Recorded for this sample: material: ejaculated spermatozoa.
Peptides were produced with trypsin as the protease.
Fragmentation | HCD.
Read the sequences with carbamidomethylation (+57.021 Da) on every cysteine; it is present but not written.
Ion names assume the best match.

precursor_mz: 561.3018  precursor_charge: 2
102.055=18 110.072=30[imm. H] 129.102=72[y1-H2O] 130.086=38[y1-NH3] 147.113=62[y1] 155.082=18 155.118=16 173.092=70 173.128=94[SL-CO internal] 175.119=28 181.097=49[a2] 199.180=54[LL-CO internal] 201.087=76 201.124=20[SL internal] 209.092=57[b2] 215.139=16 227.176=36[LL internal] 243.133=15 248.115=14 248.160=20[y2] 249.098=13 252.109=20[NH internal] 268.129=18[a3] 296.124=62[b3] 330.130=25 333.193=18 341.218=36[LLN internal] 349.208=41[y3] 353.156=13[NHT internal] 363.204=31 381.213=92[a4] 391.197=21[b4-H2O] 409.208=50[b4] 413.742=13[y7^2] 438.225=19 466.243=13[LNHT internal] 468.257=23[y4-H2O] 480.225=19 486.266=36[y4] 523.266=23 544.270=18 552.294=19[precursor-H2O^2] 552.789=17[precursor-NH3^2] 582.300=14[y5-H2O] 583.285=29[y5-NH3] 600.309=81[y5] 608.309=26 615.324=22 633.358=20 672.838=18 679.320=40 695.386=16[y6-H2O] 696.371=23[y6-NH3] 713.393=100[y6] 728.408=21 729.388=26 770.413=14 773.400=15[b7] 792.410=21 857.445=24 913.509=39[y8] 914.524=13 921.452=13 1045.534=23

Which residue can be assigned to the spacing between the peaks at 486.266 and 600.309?
Measured gap 114.043 versus residue mass 114.043: a match to asparagine (N).

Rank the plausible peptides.
(-17.03)-QPSLLNHTTK
Probability correct: 99%

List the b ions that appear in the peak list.
b2, b3, b4 and b7.

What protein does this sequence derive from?
T-complex protein 11 homolog (TCP11, Q8WWU5), residues 237 to 246.

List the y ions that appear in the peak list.
y1, y2, y3, y4, y5, y6, y7 and y8.